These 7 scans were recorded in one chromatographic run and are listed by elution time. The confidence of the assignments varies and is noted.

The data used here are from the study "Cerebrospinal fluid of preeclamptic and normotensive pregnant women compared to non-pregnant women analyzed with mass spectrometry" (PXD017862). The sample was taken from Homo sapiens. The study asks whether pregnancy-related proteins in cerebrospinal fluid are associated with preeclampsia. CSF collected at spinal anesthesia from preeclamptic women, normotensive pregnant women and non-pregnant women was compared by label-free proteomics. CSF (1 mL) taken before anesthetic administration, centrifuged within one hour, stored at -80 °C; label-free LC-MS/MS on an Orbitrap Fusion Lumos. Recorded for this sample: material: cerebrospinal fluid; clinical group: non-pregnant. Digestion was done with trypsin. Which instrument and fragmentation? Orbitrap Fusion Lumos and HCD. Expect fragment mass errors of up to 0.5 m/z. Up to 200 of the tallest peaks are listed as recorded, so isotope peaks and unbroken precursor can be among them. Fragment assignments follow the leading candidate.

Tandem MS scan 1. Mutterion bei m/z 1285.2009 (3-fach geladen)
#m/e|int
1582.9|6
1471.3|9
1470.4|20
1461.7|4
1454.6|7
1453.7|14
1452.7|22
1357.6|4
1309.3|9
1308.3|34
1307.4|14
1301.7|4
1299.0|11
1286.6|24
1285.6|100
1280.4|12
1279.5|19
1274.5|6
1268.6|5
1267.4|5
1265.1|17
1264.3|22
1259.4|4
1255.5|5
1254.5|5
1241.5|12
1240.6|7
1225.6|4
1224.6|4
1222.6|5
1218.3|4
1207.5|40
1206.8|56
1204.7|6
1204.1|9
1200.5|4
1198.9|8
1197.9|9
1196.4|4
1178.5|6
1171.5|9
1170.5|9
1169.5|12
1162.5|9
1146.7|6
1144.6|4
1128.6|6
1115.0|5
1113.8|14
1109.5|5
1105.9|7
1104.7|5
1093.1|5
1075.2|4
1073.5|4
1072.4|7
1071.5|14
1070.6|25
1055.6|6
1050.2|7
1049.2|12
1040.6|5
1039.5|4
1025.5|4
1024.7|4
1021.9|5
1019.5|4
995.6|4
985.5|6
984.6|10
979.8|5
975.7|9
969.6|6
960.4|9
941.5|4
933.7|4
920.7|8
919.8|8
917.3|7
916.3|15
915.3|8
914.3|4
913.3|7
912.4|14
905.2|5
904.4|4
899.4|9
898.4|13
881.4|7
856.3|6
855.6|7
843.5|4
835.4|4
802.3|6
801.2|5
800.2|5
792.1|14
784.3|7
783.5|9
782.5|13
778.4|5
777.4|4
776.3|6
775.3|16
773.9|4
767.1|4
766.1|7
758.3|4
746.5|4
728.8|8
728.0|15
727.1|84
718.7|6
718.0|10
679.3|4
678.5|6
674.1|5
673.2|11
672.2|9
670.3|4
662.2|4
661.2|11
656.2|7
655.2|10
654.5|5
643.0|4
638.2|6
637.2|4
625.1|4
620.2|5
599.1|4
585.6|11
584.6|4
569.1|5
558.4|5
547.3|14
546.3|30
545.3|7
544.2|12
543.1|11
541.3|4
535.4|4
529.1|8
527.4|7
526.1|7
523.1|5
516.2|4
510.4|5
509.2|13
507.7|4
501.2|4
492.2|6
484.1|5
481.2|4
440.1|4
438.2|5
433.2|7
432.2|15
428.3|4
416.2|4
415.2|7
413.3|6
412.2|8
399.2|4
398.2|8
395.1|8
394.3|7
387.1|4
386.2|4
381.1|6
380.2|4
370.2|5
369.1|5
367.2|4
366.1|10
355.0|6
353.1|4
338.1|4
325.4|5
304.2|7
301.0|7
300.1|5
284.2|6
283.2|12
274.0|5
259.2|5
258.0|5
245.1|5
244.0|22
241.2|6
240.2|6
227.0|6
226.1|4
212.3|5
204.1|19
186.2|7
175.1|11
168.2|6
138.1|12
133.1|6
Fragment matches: 175.1 -> y1 | 226.1 -> b2-18 | 227.0 -> b2-17 | 244.0 -> b2 | 301.0 -> b3 | 304.2 -> y2 | 432.2 -> y3 | 544.2 -> b5 | 546.3 -> y4 | 547.3 -> y4+i | 655.2 -> b6-18 | 661.2 -> y5 | 662.2 -> y5+i | 673.2 -> b6 | 674.1 -> b6+i | 727.1 -> y13^2 | 775.3 -> y6 | 776.3 -> y6+i | 855.6 -> y15^2 | 898.4 -> b8-18 | 899.4 -> b8-18+i | 912.4 -> y7 | 913.3 -> y7+i | 916.3 -> b8 | 917.3 -> b8+i | 984.6 -> y17^2 | 1049.2 -> y18^2 | 1070.6 -> y9 | 1071.5 -> y9+i | 1113.8 -> y19^2 | 1169.5 -> y10 | 1170.5 -> y10+i | 1206.8 -> y21^2 | 1240.6 -> b11 | 1264.3 -> y22^2 | 1279.5 -> p-18^3 | 1452.7 -> y13 | 1453.7 -> y13+i
Candidate: DQGNQ[Deamidated]EQDPNISN[Deamidated]GEEEEEKEPGEVGTHNDNQER
ID confidence: 0.65
Could also be: DQGNQ[Deamidated]EQDPNISNGEEEEEKEPGEVGTHN[Deamidated]DNQER (confidence 0.10); DQGN[Deamidated]QEQDPNISN[Deamidated]GEEEEEKEPGEVGTHNDNQER (confidence 0.10)
The fragments leave the site open.

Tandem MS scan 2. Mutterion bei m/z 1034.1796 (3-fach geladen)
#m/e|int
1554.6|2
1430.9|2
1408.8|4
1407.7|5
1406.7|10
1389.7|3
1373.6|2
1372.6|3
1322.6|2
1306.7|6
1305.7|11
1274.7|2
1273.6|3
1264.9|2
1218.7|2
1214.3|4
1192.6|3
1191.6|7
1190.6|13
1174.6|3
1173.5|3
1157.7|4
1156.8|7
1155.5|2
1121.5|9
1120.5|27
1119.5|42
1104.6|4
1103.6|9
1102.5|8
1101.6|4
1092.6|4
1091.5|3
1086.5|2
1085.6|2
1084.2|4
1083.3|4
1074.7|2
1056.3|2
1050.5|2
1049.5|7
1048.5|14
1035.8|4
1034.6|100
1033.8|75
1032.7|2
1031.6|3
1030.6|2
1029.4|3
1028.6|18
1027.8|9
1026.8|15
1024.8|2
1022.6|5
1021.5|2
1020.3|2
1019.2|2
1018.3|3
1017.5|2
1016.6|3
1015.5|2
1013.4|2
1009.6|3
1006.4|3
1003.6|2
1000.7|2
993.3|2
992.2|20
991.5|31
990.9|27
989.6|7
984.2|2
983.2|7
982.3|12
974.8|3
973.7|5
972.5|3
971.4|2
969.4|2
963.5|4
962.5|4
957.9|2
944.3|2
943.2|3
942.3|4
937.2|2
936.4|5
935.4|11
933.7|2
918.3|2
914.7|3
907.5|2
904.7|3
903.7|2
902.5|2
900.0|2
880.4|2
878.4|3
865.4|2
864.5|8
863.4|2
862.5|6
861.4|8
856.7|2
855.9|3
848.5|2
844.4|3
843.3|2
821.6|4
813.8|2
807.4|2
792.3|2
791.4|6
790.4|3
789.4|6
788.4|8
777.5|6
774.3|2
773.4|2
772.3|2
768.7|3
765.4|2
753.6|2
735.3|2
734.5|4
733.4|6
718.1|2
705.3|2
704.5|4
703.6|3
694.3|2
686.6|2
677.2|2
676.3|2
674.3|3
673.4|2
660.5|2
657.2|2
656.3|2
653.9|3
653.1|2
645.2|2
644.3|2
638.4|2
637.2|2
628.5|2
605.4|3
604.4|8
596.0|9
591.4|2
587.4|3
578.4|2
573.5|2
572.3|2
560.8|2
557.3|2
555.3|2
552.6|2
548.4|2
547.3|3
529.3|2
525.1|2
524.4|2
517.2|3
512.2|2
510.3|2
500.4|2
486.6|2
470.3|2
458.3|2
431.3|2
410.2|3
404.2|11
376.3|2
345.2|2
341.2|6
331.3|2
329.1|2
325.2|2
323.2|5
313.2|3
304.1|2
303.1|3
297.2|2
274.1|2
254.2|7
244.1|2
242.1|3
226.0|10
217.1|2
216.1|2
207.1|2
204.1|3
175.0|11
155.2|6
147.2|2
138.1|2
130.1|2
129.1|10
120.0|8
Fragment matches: 120.0 -> immonium F | 175.0 -> y1 | 242.1 -> b2 | 329.1 -> b3 | 404.2 -> y3 | 458.3 -> b4 | 555.3 -> b5-17 | 572.3 -> b5 | 596.0 -> y10^2 | 604.4 -> y5 | 605.4 -> y5+i | 656.3 -> b6-17 | 673.4 -> b6 | 733.4 -> y6 | 734.5 -> y6+i | 777.5 -> y13^2 | 788.4 -> b7 | 861.4 -> y7 | 862.5 -> y7+i | 864.5 -> y15^2 | 935.4 -> b8 | 936.4 -> b8+i | 989.6 -> y8 | 990.9 -> y18^2 | 1026.8 -> y19^2 | 1048.5 -> b9 | 1049.5 -> b9+i | 1083.3 -> y20^2 | 1085.6 -> y9-18 | 1101.6 -> b10-18 | 1102.5 -> b10-17 | 1103.6 -> y9 | 1104.6 -> y9+i | 1119.5 -> b10 | 1120.5 -> b10+i | 1156.8 -> y21^2 | 1190.6 -> y10 | 1191.6 -> y10+i | 1214.3 -> y22^2 | 1273.6 -> b12 | 1274.7 -> b12+i | 1305.7 -> y11 | 1306.7 -> y11+i | 1372.6 -> b13 | 1373.6 -> b13+i | 1406.7 -> y12 | 1407.7 -> y12+i
Candidate: KLSENTDFLAPGVSSFTDSNQQESITKR at M+1
ID confidence: 0.90

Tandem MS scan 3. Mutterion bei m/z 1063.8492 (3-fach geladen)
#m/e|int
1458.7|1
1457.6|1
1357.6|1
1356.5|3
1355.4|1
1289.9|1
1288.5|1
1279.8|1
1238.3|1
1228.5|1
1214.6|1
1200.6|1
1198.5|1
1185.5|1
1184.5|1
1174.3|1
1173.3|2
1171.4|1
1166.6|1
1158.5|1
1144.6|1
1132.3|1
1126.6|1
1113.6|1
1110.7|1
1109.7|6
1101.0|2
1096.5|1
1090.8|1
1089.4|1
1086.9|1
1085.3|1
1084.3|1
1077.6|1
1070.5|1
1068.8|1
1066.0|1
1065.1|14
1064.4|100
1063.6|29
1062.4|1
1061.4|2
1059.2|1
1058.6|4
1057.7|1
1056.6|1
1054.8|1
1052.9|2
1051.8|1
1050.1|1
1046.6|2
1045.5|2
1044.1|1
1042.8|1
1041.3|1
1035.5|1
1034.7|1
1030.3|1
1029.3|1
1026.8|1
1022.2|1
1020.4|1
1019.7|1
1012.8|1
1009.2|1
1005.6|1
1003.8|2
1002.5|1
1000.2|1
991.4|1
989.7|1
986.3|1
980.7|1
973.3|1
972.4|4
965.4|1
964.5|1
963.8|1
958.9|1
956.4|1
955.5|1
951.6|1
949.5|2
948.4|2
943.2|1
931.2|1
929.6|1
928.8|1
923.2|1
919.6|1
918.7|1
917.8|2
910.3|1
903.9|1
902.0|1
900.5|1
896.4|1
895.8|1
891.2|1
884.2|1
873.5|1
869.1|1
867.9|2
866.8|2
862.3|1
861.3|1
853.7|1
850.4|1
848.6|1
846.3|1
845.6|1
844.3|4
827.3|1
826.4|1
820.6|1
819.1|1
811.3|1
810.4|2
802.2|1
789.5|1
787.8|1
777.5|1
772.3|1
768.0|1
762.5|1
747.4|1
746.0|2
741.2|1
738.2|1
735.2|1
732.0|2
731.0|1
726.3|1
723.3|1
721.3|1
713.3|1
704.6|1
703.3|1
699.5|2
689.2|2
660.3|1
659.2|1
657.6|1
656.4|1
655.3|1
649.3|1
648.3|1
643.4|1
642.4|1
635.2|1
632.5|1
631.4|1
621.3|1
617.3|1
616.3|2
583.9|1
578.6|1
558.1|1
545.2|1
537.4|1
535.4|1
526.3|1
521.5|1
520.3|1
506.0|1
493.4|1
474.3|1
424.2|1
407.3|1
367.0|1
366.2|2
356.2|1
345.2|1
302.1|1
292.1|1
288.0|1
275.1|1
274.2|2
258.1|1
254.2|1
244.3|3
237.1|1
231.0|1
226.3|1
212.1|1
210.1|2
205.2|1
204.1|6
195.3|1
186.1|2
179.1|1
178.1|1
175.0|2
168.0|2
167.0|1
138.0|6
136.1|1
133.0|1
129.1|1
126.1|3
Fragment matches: 136.1 -> immonium Y | 175.0 -> y1 | 616.3 -> b5 | 617.3 -> b5+i | 721.3 -> y6 | 810.4 -> b14^2 | 844.3 -> b7 | 964.5 -> y8 | 972.4 -> b8 | 973.3 -> b8+i | 1109.7 -> y20^2 | 1113.6 -> b20^2 | 1173.3 -> y21^2 | 1184.5 -> y10 | 1356.5 -> y12 | 1357.6 -> y12+i | 1457.6 -> y13 | 1458.7 -> y13+i
Candidate: RPSC[Carbamidomethyl]DIDKPPPNIELTGN[Deamidated]GYNELTGQFR
ID confidence: 0.75
Could also be: RPSC[Carbamidomethyl]DIDKPPPNIELTGNGYN[Deamidated]ELTGQFR (confidence 0.20)
The fragments leave the site open.

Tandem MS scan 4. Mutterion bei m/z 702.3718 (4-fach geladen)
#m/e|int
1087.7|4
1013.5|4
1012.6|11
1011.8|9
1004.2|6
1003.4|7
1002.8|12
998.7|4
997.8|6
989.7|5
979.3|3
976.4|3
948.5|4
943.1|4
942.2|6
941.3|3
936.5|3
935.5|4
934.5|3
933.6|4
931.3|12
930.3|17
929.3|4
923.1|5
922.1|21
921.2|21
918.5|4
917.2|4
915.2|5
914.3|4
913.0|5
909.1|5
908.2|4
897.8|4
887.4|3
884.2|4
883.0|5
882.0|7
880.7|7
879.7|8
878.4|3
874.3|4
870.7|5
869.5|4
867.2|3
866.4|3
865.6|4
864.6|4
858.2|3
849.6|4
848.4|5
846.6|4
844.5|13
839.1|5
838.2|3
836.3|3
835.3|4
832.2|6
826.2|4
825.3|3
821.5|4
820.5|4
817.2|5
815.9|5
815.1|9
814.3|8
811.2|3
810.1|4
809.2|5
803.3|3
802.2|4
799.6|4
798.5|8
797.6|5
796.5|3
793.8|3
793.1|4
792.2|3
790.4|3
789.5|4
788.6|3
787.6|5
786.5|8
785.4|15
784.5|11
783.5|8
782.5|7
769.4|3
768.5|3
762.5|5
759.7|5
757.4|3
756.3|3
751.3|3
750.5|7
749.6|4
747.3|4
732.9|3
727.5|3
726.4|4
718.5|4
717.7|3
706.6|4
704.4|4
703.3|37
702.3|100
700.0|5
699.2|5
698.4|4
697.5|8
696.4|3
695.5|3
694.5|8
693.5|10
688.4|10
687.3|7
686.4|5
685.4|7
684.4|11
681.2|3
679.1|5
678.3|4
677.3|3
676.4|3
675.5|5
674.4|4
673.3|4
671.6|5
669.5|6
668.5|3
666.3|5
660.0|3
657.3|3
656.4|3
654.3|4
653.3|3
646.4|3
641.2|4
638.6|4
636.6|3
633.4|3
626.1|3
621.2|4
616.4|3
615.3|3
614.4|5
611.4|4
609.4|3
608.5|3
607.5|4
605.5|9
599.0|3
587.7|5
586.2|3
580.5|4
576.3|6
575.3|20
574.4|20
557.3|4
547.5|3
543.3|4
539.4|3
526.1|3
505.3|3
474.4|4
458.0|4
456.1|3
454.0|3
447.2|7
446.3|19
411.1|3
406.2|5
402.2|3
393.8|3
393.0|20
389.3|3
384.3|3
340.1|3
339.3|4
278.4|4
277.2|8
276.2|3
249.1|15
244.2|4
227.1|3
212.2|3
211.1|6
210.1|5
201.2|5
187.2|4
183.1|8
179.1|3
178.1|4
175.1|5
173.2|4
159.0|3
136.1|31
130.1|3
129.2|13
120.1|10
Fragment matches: 136.1 -> immonium Y | 175.1 -> y1 | 249.1 -> a2 | 276.2 -> y2 | 277.2 -> b2 | 389.3 -> y3 | 393.0 -> y7^2 | 406.2 -> b3 | 446.3 -> y4 | 447.2 -> y4+i | 505.3 -> b4 | 574.4 -> y5 | 575.3 -> b9^2 | 633.4 -> b5 | 687.3 -> y6 | 693.5 -> b11^2 | 784.5 -> y7 | 796.5 -> b6 | 844.5 -> b21^3 or y21^3 | 930.3 -> b15^2 | 942.2 -> y16^2 | 1087.7 -> y18^2
Candidate: YLEVQYKPQVHIQ[Deamidated]MTYPLQGLTR
ID confidence: 0.30
Could also be: YLEVQYKPQ[Deamidated]VHIQMTYPLQGLTR (confidence 0.30); YLEVQ[Deamidated]YKPQVHIQMTYPLQGLTR (confidence 0.15); YLEVQYKPQVHIQMTYPLQ[Deamidated]GLTR (confidence 0.10)
The fragments leave the site open.

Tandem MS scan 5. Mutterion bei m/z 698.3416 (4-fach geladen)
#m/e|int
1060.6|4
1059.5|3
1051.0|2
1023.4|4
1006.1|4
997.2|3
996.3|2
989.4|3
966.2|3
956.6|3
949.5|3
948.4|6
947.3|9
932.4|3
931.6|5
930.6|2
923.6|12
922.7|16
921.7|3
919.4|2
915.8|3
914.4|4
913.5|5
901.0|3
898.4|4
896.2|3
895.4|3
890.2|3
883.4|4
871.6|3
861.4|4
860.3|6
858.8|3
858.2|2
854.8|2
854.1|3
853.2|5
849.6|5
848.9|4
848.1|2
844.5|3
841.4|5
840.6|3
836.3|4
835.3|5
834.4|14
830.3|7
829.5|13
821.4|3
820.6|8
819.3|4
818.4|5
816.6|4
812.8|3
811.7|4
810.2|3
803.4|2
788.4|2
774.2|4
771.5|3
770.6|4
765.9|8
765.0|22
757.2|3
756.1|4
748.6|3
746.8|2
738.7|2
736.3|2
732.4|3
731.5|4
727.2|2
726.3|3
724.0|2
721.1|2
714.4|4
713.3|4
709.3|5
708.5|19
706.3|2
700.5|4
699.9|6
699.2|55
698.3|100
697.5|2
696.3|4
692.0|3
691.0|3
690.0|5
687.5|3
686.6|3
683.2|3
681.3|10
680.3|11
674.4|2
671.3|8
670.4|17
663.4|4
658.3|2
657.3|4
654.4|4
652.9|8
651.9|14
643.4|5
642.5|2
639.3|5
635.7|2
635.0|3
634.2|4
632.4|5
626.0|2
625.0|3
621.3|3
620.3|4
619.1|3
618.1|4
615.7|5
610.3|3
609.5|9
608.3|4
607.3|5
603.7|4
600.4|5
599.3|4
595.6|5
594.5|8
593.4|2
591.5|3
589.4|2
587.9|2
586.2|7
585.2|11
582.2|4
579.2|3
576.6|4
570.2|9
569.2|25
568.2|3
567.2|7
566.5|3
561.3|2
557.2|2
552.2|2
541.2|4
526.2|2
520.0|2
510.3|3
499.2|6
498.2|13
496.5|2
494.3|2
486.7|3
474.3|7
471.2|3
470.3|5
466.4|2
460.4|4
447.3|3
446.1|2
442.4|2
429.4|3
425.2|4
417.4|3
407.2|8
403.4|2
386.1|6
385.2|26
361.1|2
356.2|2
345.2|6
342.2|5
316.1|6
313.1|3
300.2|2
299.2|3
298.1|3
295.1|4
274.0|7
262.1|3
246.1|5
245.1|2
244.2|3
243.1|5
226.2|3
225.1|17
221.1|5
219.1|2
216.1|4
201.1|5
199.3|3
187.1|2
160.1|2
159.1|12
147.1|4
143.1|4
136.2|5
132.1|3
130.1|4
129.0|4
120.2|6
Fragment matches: 120.2 -> immonium F | 147.1 -> y1 | 159.1 -> immonium W | 262.1 -> y2 | 447.3 -> y4 | 594.5 -> y5 | 651.9 -> y11^2 | 708.5 -> y12^2 | 731.5 -> y6 | 765.0 -> y13^2 | 829.5 -> y14^2 | 834.4 -> b8 | 835.3 -> b8+i | 922.7 -> y15^2 | 947.3 -> b9 | 948.4 -> b9+i | 966.2 -> b17^2 | 989.4 -> y8 | 1060.6 -> y9
Candidate: SM[Oxidation]GGKEDLIWELLNQAQ[Deamidated]EHFGKDK
ID confidence: 0.65
Could also be: SM[Oxidation]GGKEDLIWELLNQ[Deamidated]AQEHFGKDK (confidence 0.15); SM[Oxidation]GGKEDLIWELLN[Deamidated]QAQEHFGKDK (confidence 0.15)
The fragments leave the site open.

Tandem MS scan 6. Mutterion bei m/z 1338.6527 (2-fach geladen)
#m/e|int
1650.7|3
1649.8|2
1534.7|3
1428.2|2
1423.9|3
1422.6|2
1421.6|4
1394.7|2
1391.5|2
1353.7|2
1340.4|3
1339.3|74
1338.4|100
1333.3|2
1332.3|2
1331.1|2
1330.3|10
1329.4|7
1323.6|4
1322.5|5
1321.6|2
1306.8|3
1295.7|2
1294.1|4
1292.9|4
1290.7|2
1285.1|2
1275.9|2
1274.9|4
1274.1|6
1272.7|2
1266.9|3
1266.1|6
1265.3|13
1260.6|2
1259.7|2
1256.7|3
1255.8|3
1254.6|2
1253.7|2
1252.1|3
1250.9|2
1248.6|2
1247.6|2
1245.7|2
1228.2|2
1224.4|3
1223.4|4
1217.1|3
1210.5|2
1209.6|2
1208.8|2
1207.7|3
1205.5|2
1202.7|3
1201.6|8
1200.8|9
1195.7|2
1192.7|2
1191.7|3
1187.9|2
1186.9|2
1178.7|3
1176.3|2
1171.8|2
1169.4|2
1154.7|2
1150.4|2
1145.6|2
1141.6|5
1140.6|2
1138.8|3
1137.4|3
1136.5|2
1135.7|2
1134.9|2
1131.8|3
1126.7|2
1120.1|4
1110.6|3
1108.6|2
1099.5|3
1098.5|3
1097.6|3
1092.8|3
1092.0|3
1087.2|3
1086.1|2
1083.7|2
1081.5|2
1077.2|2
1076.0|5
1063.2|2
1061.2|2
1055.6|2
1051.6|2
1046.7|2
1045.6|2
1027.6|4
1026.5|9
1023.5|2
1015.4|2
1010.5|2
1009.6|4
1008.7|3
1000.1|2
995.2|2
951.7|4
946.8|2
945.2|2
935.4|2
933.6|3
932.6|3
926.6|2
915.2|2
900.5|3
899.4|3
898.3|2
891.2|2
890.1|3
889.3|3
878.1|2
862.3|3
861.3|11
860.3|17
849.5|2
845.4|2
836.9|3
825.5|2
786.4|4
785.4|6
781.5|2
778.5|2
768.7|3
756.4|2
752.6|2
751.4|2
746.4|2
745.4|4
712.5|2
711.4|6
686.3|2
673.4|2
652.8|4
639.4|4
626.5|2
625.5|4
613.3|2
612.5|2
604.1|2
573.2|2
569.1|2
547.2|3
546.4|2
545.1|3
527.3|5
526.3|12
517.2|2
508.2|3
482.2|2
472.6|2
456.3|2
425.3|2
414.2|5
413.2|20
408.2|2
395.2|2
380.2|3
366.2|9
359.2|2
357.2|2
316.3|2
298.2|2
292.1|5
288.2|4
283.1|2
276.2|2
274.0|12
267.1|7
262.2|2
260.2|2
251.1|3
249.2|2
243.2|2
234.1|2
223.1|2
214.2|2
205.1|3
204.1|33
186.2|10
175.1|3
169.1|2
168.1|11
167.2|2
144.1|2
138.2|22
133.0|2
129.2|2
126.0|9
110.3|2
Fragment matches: 260.2 -> a2 | 276.2 -> y2 | 288.2 -> b2 | 357.2 -> a3 | 413.2 -> y3 | 414.2 -> y3+i | 517.2 -> a4 | 526.3 -> y4 | 545.1 -> b4 | 625.5 -> y5 | 626.5 -> y5+i | 711.4 -> b12^2 | 745.4 -> b6 | 746.4 -> b6+i | 785.4 -> y6 | 786.4 -> y6+i | 860.3 -> b7 | 861.3 -> b7+i | 1023.5 -> b8 | 1026.5 -> y8 | 1027.6 -> y8+i | 1136.5 -> b9 | 1141.6 -> y9 | 1205.5 -> b10-18 | 1223.4 -> b10 | 1224.4 -> b10+i | 1254.6 -> y10 | 1265.3 -> b21^2 | 1322.5 -> b11 | 1323.6 -> b11+i | 1329.4 -> p-18^2 | 1353.7 -> y11 | 1421.6 -> b12 | 1422.6 -> b12+i | 1534.7 -> b13 | 1649.8 -> b14 | 1650.7 -> b14+i
Candidate: RMPC[Carbamidomethyl]AEDYLSVVLN[Deamidated]QLC[Carbamidomethyl]VLHEK at M+1
ID confidence: 0.85

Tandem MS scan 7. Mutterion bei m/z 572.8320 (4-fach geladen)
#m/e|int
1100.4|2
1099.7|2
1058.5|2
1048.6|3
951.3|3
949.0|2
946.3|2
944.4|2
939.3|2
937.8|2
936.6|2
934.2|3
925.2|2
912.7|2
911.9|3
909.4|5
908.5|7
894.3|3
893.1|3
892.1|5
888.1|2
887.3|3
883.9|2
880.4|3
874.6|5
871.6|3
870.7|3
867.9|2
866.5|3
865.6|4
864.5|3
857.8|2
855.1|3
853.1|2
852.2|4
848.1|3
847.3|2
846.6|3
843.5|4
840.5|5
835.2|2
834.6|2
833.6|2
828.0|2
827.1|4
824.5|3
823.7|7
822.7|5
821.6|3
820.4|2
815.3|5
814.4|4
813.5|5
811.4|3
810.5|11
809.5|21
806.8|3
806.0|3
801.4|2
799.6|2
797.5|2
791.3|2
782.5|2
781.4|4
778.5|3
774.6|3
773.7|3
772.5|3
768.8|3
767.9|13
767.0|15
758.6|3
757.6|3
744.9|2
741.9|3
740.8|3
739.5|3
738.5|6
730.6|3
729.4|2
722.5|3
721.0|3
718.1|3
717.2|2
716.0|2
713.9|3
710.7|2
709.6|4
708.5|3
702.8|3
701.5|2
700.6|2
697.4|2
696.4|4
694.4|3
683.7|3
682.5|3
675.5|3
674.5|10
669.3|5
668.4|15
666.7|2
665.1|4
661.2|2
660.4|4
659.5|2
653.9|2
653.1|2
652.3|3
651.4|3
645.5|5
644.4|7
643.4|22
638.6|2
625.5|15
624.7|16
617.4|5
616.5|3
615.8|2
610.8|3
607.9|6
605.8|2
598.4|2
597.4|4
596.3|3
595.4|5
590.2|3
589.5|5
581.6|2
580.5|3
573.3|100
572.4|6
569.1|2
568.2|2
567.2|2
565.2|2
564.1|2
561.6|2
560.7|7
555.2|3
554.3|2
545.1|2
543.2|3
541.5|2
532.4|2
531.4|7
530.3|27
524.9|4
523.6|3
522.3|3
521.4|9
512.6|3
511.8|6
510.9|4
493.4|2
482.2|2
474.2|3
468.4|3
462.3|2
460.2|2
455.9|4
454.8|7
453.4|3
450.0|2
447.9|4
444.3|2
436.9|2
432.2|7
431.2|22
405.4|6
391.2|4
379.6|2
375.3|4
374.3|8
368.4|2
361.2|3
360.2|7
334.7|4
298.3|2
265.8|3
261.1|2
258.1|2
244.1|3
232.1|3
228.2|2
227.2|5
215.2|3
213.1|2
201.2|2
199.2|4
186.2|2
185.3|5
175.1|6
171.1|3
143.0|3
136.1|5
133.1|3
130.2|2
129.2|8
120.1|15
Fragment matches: 175.1 -> y1 | 232.1 -> y2 | 360.2 -> y3 | 431.2 -> y4 | 432.2 -> y4+i | 530.3 -> y5 | 531.4 -> y5+i | 565.2 -> b5 | 589.5 -> b11^2 | 624.7 -> b12^2 | 643.4 -> y6 | 644.4 -> y6+i | 674.5 -> b13^2 | 729.4 -> b14-18^2 | 767.0 -> b15^2 | 813.5 -> y8 | 823.7 -> b16^2 | 864.5 -> b8 | 1048.6 -> b10
Candidate: LDAHKVLSALQ[Deamidated]AVQGLLVAQGR
ID confidence: 0.60
Could also be: LDAHKVLSALQAVQ[Deamidated]GLLVAQGR (confidence 0.10)
The fragments leave the site open.